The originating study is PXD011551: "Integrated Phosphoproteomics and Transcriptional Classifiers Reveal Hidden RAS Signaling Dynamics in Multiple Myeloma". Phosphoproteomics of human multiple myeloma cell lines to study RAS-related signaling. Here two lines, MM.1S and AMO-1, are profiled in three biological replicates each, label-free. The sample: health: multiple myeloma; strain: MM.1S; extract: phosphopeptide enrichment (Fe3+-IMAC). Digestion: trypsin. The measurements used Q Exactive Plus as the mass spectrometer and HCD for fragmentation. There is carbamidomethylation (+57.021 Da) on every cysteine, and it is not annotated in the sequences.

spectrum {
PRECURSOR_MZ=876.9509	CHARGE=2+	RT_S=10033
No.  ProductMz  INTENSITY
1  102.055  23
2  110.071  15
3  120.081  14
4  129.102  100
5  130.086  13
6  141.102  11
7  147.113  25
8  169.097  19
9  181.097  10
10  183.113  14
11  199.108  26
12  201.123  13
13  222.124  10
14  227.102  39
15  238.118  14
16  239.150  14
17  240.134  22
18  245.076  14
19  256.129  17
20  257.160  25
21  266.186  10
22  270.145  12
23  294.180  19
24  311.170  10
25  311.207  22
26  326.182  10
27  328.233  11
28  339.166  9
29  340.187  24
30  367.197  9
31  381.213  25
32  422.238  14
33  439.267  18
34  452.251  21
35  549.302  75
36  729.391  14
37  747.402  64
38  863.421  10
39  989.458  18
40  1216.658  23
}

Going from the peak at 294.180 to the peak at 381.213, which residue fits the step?
The gap is 87.033, which matches serine (S), residue mass 87.032.

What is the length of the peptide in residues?
The peptide has 16 residues.

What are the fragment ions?
147.113  y1 +K
294.180  y2 +F
381.213  y3 +S
452.251  y4 +A
549.302  y5 +P
747.402  y7 +PT
1216.658  y12
257.160  b2 +KQ
129.102  y1-H2O
130.086  y1-NH3
729.391  y7-H2O
239.150  b2-H2O
240.134  b2-NH3
326.182  b3-H3PO4
439.267  b4-H3PO4
141.102  int. PA-CO
169.097  int. PA
181.097  int. PT-H2O
183.113  int. SI-H2O
199.108  int. PT
201.123  int. SI
238.118  int. PAS-H2O
256.129  int. PAS
270.145  int. PAT
367.197  int. PTPA
120.081  F immonium

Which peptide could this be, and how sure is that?
KQS(+79.97)LPATSIPTPASFK, very high